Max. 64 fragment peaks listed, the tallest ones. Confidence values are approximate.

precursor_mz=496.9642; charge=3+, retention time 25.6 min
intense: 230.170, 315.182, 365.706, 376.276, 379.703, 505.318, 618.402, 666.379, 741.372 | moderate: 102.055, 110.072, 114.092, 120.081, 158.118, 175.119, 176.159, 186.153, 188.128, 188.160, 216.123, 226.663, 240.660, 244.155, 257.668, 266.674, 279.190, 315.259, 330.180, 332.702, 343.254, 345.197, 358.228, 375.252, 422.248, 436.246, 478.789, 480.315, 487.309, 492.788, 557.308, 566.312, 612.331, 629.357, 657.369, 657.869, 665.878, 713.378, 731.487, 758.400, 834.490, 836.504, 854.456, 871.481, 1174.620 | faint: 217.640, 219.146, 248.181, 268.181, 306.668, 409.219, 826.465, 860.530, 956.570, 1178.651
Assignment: (tmt)-QRDELIEK(tmt)
Confidence: very strong
Not ruled out: none
Mods: a TMT 6/10/11-plex tag on the N-terminus and a TMT 6/10/11-plex tag on K8
Mass error: -0.4 ppm
Matched intensity: 56%
Protein's organism: Mus musculus
Measured neutral mass: 1487.871 Da
Residues whose order the peaks leave open: none
Fragment annotation: 376.28 y1 +K(tmt), 505.32 y2 +E, 618.40 y3 +I, 731.49 y4 +L, 860.53 y5 +E, 358.23 b1 +(tmt)-Q, 257.67 b2++ +R, 629.36 b3 +D, 315.18 b3++, 758.40 b4 +E, 379.70 b4++, 871.48 b5 +L, 436.25 b5++, 492.79 b6++ +I, 557.31 b7++ +E, 487.31 y2-H2O, 244.16 y2-H2O++, 612.33 b3-NH3, 306.67 b3-NH3++, 741.37 b4-NH3, 854.46 b5-NH3, 102.06 Imm-E, 230.17 cleaved tag

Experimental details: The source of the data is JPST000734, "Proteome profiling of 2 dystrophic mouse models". Species of origin: Mus musculus. The sample: strain: C57BL/6 background; material: tibialis anterior muscle; health: mixed: healthy and Duchenne muscular dystrophy models; multiplexed genotypes: wild type, mdx, mdx52 (3 mice each); fraction: IEF fraction 64. The proteins had been digested by trypsin. Precursors were fragmented using HCD; instrument: Q Exactive.